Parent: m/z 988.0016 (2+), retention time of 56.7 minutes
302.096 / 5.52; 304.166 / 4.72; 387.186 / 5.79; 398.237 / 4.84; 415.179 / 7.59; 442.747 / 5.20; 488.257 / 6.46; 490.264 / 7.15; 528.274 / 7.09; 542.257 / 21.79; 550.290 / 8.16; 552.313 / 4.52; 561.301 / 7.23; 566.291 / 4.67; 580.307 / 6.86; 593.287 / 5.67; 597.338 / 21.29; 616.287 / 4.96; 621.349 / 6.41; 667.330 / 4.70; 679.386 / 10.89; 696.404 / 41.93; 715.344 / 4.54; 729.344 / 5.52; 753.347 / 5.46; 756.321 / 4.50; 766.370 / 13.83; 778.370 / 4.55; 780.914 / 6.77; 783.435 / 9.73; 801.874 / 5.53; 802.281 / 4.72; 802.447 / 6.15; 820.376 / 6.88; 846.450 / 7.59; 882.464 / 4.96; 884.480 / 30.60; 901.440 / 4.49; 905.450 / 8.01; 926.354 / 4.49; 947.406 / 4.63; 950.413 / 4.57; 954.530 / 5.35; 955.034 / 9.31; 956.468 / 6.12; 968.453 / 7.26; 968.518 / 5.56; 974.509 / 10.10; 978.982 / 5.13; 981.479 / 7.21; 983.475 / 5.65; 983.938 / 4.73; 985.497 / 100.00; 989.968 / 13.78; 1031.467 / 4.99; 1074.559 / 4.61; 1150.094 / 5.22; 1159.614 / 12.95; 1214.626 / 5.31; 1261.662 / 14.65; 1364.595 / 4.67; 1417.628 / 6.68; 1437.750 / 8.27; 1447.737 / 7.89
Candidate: DADILWTSVQVDDELKK (prob. 90%)
Formula: C87H139N21O31
Theoretical neutral mass: 1973.9946 Da
Matched intensity: 13%
Order not shown by the fragments: D1-D3, T7-V9, V11-K17
Assigned peaks: y_7 (846.45), y_8 +Q (974.51), y_11 +TSV (1261.66), y_12 +W (1447.74), y_13^2 +L (780.91), b_3 +DAD (302.10), b_4 +I (415.18), b_9-H2O (983.48), a_4 (387.19), parent-H2O^2 (978.98)

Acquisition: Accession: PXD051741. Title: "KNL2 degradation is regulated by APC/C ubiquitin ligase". Biological source: Arabidopsis thaliana. Conditions of this sample: extract: IgG bead affinity purification, in-gel tryptic digest. The enzyme used for digestion was trypsin. Instrument used: maXis.